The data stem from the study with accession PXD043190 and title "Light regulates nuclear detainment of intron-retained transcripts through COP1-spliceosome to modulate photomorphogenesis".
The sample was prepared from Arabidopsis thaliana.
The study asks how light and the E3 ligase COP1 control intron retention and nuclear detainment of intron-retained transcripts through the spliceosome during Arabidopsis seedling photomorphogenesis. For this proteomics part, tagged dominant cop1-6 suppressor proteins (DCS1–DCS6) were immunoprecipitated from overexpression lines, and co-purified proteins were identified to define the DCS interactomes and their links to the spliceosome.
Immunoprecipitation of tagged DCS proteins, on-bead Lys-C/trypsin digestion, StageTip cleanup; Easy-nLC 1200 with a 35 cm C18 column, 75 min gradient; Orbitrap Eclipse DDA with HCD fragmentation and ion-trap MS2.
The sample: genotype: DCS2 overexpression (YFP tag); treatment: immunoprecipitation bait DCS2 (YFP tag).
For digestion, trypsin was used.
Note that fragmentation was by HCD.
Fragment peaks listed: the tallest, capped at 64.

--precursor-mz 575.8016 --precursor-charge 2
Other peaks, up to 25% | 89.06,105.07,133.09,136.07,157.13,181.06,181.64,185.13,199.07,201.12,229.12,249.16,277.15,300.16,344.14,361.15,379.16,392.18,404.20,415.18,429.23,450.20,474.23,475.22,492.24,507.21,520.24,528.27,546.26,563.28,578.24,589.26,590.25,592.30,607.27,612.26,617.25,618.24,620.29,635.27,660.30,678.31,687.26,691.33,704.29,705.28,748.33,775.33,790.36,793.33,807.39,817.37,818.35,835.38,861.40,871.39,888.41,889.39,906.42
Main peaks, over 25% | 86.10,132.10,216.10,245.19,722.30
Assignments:
132.10 → y1
245.19 → y2
216.10 → b2
379.16 → b3
492.24 → b4
607.27 → b5
722.30 → b6
835.38 → b7
906.42 → b8
199.07 → b2-NH3
361.15 → b3-H2O
474.23 → b4-H2O
475.22 → b4-NH3
589.26 → b5-H2O
590.25 → b5-NH3
704.29 → b6-H2O
705.28 → b6-NH3
817.37 → b7-H2O
818.35 → b7-NH3
888.41 → b8-H2O
889.39 → b8-NH3
807.39 → a7
157.13 → internal IA-CO
185.13 → internal IA
201.12 → internal LD-CO
229.12 → internal LD
249.16 → internal YL-CO
277.15 → internal YL
300.16 → internal DIA
344.14 → internal LDD
392.18 → internal YLD
415.18 → internal DDIA
507.21 → internal YLDD
520.24 → internal QYLD
86.10 → Imm-L/I
136.07 → Imm-Y
Call: SQYLDDIAIL, probable
Modifications: none
Formula: C52H83N11O18
Intensity explained: 78%
Bond coverage: 8 of 9
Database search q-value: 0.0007
Observed mass: 1149.589 Da
Order not fixed by the main ion series: S1-Q2